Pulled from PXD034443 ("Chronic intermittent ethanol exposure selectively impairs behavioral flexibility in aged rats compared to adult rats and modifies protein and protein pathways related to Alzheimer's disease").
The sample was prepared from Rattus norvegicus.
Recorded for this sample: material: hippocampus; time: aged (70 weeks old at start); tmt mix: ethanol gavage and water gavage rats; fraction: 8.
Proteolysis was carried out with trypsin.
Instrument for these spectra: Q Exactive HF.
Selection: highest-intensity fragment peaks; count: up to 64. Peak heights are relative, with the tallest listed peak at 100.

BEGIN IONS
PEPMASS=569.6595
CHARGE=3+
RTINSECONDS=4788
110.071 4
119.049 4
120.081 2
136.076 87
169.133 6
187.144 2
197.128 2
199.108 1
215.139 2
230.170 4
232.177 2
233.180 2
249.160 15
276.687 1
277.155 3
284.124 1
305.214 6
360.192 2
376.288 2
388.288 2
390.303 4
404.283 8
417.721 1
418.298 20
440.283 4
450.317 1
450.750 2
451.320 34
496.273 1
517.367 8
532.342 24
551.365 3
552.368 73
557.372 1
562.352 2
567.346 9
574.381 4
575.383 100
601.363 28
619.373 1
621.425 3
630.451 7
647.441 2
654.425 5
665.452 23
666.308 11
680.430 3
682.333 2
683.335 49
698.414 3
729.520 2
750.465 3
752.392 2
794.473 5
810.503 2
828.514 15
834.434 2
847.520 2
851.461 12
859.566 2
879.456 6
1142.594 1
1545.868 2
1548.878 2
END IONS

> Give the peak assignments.
| m/z | ion |
|---|---|
| 451.320 | y1 +K[TMTpro] |
| 552.368 | y2 +T |
| 276.687 | y2++ |
| 665.452 | y3 +I |
| 828.514 | y4 +Y |
| 418.298 | b1 +[TMTpro]-I |
| 532.342 | b2 +N |
| 683.335 | b3 +C[Trioxidation] |
| 879.456 | b5 +PV |
| 647.441 | y3-H2O |
| 810.503 | y4-H2O |
| 666.308 | b3-NH3 |
| 390.303 | a1 |
| 851.461 | a5 |
| 169.133 | PV-CO internal |
| 187.144 | IT-CO internal |
| 197.128 | PV internal |
| 215.139 | IT internal |
| 249.160 | YI-CO internal |
| 277.155 | YI internal |
| 360.192 | PVY internal |
| 136.076 | Y immonium |
| 305.214 | tag ion |

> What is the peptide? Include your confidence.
{"[TMTpro]-INC[Trioxidation]PVYITK[TMTpro]": "90%"}

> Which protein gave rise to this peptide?
Dihydropyrimidinase-related protein 1 (Crmp1, Q62950), residues 246 to 254.

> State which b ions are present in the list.
b1, b2, b3 and b5.